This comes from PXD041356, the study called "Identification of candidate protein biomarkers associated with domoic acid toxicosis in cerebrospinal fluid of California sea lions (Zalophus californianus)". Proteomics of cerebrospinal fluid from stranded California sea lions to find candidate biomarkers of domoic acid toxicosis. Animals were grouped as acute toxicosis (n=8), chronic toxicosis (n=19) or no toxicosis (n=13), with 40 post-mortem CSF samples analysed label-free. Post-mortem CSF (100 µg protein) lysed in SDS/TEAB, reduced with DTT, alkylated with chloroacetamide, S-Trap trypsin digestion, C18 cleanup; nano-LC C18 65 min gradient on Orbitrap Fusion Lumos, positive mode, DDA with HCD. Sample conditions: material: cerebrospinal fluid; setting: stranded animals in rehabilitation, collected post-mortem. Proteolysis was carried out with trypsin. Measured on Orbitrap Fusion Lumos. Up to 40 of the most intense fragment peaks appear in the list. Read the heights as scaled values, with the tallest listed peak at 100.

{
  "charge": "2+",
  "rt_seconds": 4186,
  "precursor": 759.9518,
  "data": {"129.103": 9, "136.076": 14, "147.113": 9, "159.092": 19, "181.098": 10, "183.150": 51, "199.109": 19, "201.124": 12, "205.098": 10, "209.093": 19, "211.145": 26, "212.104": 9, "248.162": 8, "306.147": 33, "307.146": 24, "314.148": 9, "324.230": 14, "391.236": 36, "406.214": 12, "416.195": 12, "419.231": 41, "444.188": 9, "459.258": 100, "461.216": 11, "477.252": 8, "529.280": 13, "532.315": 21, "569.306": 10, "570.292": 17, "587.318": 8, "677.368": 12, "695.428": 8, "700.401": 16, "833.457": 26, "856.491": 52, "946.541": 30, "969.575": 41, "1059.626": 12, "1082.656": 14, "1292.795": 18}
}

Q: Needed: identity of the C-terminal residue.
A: K, that is, lysine.

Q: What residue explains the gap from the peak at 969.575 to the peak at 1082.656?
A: Subtraction gives 113.081, which matches the residue mass of leucine or isoleucine (L/I) (113.084).

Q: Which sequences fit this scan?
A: EPPLLLGVLQPNTK
Match confidence: almost certain

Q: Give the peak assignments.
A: 459.26: y4, 856.49: y8, 183.15: int. PL-CO, 419.23: b4-H2O, 969.58: y9, 391.24: y7-H2O^2, 306.15: b3-H2O, 211.15: int. PL, 532.32: b5-H2O, 209.09: b2-H2O, 199.11: a2, 1292.80: y12, 570.29: y5-NH3, 700.40: y6, 324.23: int. PLL, 1082.66: y10, 569.31: y5-H2O, 129.10: y1-H2O, 212.10: int. PN, 147.11: y1, 695.43: y13^2, 248.16: y2, 587.32: y5

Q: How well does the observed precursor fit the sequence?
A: Computed m/z 759.9481, giving +4.8 ppm error.

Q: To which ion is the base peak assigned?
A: Assignment for m/z 459.258: y4, i.e. the last 4 residues (PNTK), charge 1+.

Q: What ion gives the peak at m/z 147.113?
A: Ion: y1. m/z: 147.113. Corresponds to the last residue (K), charge 1+.